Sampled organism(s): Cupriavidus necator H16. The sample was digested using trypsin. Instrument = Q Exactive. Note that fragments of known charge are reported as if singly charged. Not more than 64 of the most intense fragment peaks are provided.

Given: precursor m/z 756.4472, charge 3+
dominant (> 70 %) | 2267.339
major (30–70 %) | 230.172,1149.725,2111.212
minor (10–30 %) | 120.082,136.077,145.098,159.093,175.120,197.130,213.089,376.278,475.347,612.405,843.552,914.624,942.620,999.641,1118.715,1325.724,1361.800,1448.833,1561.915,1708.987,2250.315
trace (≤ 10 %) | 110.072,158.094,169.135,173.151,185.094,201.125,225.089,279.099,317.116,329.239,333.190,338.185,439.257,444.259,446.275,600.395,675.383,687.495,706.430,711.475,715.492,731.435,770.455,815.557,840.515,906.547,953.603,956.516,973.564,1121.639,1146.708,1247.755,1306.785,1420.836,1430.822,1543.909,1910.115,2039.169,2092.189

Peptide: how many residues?
Length: 16 residues.

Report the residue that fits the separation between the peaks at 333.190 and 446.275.
The spacing of 113.085 matches leucine or isoleucine (L/I), whose residue mass is 113.084.

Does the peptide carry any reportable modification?
Yes. Modification list: a TMT 6/10/11-plex tag on the N-terminus and a TMT 6/10/11-plex tag on K2.

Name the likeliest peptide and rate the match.
(tmt)-QK(tmt)QVGFTNSIFIIGTR (confidence 99%)

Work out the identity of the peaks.
120.082 [F immonium] | 158.094 [y1-NH3] | 175.120 [y1] | 230.172 [tag ion] | 333.190 [y3] | 446.275 [y4] | 687.495 [a2] | 706.430 [y6] | 715.492 [b2] | 815.557 [a3] | 843.552 [b3] | 906.547 [y8] | 914.624 [a4] | 942.620 [b4] | 999.641 [b5] | 1118.715 [a6] | 1121.639 [y10] | 1146.708 [b6] | 1247.755 [b7] | 1325.724 [y12] | 1361.800 [b8] | 1420.836 [a9] | 1430.822 [b9-H2O] | 1448.833 [b9] | 1543.909 [b10-H2O] | 1561.915 [b10] | 1708.987 [b11] | 1910.115 [y15] | 2267.339 [prec]

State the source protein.
ABC-type transporter, periplasmic component: PAAT family (H16_A0472, Q0KEE9), residues 118 to 133.

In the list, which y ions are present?
y1, y3, y4, y6, y8, y10, y12 and y15.

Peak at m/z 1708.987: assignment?
The ion observed at m/z 1708.987 is b11. It represents the first 11 residues (QKQVGFTNSIF), charge 1+.

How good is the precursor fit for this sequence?
Computed m/z 756.4474, giving -0.2 ppm error.